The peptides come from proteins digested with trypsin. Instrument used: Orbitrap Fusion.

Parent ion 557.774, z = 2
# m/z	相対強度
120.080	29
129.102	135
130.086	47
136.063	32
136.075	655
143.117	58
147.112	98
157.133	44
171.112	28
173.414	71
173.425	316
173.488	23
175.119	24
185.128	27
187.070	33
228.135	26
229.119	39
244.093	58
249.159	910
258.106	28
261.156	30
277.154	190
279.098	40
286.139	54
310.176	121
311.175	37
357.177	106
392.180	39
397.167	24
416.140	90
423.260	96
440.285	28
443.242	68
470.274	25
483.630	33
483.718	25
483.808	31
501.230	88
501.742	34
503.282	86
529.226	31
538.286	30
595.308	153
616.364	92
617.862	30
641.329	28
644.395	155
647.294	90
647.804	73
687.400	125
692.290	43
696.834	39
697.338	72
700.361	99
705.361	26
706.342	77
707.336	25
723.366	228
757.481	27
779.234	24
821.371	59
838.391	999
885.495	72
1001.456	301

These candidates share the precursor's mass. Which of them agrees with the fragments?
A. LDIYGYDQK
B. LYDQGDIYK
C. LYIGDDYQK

Candidate B. Series b and y, matched ions: 4 for A, 12 for B and 5 for C.

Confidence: 0.99
Fragment assignments: 129.102 -> y1-H2O; 130.086 -> y1-NH3; 136.075 -> Imm-Y; 147.112 -> y1; 229.119 -> internal DI; 244.093 -> internal DQ; 249.159 -> a2; 277.154 -> b2; 279.098 -> internal YD; 286.139 -> internal GDI; 310.176 -> y2; 392.180 -> b3; 416.140 -> internal DQGD; 423.260 -> y3; 501.230 -> y8++; 538.286 -> y4; 595.308 -> y5; 692.290 -> b6; 705.361 -> y6-H2O; 706.342 -> y6-NH3; 723.366 -> y6; 821.371 -> y7-NH3; 838.391 -> y7; 1001.456 -> y8